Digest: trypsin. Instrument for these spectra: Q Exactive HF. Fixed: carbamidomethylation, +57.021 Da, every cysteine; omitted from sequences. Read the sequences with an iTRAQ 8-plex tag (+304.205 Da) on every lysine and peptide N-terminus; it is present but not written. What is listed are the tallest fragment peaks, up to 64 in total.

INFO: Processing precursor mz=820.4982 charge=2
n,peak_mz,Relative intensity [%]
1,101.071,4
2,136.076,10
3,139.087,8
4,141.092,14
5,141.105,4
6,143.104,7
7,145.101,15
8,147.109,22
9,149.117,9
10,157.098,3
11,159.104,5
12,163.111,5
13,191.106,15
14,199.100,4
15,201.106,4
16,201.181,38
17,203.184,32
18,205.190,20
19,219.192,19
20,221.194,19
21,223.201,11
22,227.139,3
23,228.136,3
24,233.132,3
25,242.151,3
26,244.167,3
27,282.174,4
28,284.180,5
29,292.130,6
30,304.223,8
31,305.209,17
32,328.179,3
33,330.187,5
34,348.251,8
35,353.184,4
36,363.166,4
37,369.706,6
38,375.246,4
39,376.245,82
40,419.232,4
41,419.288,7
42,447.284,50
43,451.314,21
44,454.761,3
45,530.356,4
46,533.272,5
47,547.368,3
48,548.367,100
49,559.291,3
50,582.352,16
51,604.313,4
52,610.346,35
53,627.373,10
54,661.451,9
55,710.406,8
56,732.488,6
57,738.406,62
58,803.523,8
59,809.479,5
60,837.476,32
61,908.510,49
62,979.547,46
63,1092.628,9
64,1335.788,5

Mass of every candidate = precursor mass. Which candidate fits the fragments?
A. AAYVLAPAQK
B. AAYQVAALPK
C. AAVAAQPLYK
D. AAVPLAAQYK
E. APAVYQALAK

B, which is AAYQVAALPK. Count of matched b and y ions: 4 for A, 13 for B, 3 for C, 3 for D and 2 for E.

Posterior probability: 99%
Peak assignments: y1 +K (451.31), y2 +P (548.37), y3 +L (661.45), y4 +A (732.49), y5 +A (803.52), b1 +A (376.25), b2 +A (447.28), b3 +Y (610.35), b4 +Q (738.41), b5 +V (837.48), b6 +A (908.51), b7 +A (979.55), b8 +L (1092.63), y2-H2O (530.36), a1 (348.25), a2 (419.29), a3 (582.35), a4 (710.41), a5 (809.48), int AYQ (363.17), imm Q (101.07), imm Y (136.08), intact tag (305.21)